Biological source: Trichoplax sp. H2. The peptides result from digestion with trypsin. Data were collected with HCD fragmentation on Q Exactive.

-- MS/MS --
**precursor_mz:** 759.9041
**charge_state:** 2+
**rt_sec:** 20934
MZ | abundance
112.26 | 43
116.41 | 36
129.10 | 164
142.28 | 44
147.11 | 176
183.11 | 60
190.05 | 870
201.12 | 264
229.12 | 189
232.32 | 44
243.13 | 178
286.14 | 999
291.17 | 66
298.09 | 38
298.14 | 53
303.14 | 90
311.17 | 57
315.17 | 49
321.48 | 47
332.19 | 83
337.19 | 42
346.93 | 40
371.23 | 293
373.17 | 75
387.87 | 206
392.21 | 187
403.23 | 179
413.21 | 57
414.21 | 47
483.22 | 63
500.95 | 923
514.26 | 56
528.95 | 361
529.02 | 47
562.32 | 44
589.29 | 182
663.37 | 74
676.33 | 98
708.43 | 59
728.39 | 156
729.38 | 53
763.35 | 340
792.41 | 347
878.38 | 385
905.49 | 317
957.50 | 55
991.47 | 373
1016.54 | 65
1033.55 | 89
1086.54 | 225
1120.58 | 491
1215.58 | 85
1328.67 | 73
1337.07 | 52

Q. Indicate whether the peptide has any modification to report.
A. None to report.

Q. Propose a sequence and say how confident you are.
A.
1. LGDISQIETAVTGSK [98%]

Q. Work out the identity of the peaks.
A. 129.10 is y1-H2O | 147.11 is y1 | 286.14 is b3 | 291.17 is y3 | 373.17 is GDIS internal | 392.21 is y4 | 562.32 is y6 | 663.37 is y7 | 792.41 is y8 | 905.49 is y9 | 1033.55 is y10 | 1120.58 is y11

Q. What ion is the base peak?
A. m/z 286.14 is labelled b3, which refers to the first 3 residues (LGD), charge 1+.